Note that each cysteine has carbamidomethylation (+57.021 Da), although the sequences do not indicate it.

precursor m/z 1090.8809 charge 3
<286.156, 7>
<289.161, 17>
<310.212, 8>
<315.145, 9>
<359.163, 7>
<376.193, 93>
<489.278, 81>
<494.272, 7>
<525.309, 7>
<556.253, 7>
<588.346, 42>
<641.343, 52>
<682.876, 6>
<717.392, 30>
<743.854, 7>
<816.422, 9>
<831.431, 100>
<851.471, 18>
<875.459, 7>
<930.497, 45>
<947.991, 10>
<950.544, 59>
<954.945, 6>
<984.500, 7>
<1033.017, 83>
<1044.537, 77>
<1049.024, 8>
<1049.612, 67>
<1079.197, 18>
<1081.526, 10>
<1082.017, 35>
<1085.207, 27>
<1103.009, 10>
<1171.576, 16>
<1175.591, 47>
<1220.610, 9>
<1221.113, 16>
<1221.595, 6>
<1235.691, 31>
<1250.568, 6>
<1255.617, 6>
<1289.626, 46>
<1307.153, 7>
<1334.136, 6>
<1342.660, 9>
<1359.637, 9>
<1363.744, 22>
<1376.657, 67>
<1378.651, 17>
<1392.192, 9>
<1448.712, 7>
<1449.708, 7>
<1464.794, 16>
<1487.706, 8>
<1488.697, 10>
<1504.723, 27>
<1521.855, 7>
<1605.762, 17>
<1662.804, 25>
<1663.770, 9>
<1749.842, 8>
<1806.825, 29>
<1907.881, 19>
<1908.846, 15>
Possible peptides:
1. LKDHFPLVVWQTGSGTQSNMNVNEVISNR (99%)
Mods: none
Molecular formula: C142H224N42O45S
Calculated mass: 3269.6251 Da
Mass error: -1.3 ppm
Explained intensity: 79%
Protein's organism: Nematostella vectensis
Neutral mass: 3269.621 Da
Peak annotations:
289.161,y_2
376.193,y_3
489.278,y_4
588.346,y_5
717.392,y_6
831.431,y_7
930.497,y_8
1044.537,y_9
1175.591,y_10
1289.626,y_11
1376.657,y_12
1504.723,y_13
1605.762,y_14
1662.804,y_15
1806.825,y_17
1907.881,y_18
494.272,b_4
641.343,b_5
851.471,b_7
950.544,b_8
1049.612,b_9
525.309,b_9^2
1235.691,b_10
1363.744,b_11
1464.794,b_12
947.991,b_17^2
1220.610,b_22^2
359.163,y_3-NH3
1359.637,y_12-NH3
1487.706,y_13-NH3
743.854,y_13-H2O^2
1103.009,y_20-NH3^2
1307.153,y_24-NH3^2
1448.712,y_26-H2O^2
875.459,b_16-NH3^2
1085.207,p-NH3^3
286.156,VW internal
310.212,PLV internal
315.145,WQ internal
1221.113,b_22^2 iso1
1488.697,y_13-NH3 iso1

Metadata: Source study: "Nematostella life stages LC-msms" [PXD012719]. Source species: Nematostella vectensis. Proteins were cut into peptides with trypsin. Note that the data were acquired on Q Exactive with HCD fragmentation.